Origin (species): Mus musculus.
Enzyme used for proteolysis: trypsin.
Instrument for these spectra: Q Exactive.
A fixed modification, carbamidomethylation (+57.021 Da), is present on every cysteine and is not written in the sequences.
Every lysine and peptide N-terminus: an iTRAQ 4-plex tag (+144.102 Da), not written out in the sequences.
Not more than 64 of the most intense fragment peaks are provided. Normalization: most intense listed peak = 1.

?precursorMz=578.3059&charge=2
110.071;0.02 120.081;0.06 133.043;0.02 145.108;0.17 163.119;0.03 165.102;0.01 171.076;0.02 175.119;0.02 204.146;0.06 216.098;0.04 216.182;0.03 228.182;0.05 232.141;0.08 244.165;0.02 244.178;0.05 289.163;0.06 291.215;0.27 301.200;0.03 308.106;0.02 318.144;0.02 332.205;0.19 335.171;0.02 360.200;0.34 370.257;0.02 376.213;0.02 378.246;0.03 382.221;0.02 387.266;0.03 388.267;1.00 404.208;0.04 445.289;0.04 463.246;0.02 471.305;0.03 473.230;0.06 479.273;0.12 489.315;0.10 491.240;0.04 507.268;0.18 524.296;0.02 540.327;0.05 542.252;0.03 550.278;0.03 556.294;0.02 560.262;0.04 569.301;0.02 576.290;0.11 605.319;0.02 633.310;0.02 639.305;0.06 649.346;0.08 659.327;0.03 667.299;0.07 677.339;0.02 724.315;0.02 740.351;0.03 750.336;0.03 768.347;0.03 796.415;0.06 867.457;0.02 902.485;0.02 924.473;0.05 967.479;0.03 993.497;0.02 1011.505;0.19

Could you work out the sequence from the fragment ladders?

Neutral mass 1154.597 Da (precursor m/z 578.3059, 2+).

Reading the y ions from the C-terminus, with water plus a proton (19.018) as the start:
y1 291.215: +272.197 = K(+144.10)
y2 388.267: +97.052 = P
y3 489.315: +101.048 = T
y4 649.346: +160.031 = C(+57.02)
y5 796.415: +147.069 = F
y6 867.457: +71.042 = A
y7 924.473: +57.016 = G
Going from the last y ion to the whole peptide (MH+): 231.13 = S with the terminal +144.10

b series from the N-terminal end, starting value H+ (1.007):
b1 232.141: +231.134 = S with the terminal +144.10
b2 289.163: +57.022 = G
b3 360.200: +71.037 = A
b4 507.268: +147.068 = F
b5 667.299: +160.031 = C(+57.02)
b6 768.347: +101.048 = T
Difference between MH+ less water and the last b ion: 369.25 = a gap that fits K(+144.10) + P (order open)

The peptide assignment is SGAFCTPK, for which the calculated mass is 1154.600 Da.

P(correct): 99%
Interpreted peaks: {"Imm-F": 120.081, "Imm-C(cam)": 133.043, "cleaved tag": 145.108, "a(1)": 204.146, "b(1)": 232.141, "b(2)": 289.163, "y(1)": 291.215, "FC internal": 308.106, "a(3)": 332.205, "b(3)": 360.200, "y(2)-H2O": 370.257, "y(2)": 388.267, "y(3)-H2O": 471.305, "a(4)": 479.273, "y(3)": 489.315, "b(4)": 507.268, "precursor-H2O^2": 569.301, "a(5)": 639.305, "y(4)": 649.346, "b(5)": 667.299, "a(6)": 740.351, "b(6)-H2O": 750.336, "b(6)": 768.347, "y(5)": 796.415, "y(6)": 867.457, "y(7)": 924.473}